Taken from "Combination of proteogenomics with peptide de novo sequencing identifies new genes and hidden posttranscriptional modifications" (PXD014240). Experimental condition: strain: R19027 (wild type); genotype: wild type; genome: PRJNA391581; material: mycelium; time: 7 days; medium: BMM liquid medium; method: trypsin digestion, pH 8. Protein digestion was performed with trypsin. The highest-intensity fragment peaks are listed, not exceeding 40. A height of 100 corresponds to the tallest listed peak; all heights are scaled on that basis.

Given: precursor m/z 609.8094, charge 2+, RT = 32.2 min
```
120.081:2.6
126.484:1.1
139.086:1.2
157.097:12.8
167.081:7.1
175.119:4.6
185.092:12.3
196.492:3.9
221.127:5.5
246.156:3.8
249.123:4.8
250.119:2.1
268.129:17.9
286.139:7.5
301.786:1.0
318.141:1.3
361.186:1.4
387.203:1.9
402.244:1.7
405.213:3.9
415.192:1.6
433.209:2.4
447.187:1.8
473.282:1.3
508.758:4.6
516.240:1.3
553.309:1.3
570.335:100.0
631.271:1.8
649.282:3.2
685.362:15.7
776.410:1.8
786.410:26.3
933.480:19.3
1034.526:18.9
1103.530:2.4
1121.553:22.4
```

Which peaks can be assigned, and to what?
mz,ion
120.081,imm(F)
157.097,a2
167.081,b2-H2O
175.119,y1
185.092,b2
221.127,int. TF-CO
246.156,y2
249.123,int. TF
268.129,b3-H2O
286.139,b3
402.244,y4
405.213,a4
415.192,b4-H2O
433.209,b4
473.282,y5
508.758,y10-H2O++
516.240,b5-H2O
553.309,y6-NH3
570.335,y6
631.271,b6-H2O
649.282,b6
685.362,y7
786.410,y8
933.480,y9
1034.526,y10
1121.553,y11

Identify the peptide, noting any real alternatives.
PSTFTDPAGVAR, 99%